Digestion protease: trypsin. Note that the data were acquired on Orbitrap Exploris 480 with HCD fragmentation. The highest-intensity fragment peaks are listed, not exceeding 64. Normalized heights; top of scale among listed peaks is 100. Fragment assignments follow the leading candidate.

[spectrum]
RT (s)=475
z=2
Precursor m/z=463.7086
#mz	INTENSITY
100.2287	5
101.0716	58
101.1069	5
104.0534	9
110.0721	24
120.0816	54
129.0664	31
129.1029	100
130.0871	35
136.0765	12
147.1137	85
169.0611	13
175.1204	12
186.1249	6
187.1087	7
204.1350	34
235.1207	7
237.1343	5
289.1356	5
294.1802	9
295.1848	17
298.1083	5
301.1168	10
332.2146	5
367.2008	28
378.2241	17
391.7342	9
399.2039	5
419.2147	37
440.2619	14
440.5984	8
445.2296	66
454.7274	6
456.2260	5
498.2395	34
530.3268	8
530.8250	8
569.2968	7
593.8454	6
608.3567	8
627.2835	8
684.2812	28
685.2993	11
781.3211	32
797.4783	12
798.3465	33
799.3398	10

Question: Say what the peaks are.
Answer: y1-H2O 129.1029, y1 147.1137, a2 101.0716, y1-NH3 130.0871, y2 204.1350, y4 498.2395, y7 798.3465, y7-NH3 781.3211, b2 129.0664, y3 367.2008, imm Y 136.0765, int NGE 301.1168, imm M 104.0534, y5 627.2835, y2-NH3 187.1087, y2-H2O 186.1249, imm K 101.1069

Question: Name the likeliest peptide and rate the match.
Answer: GANGEMYGK (99%)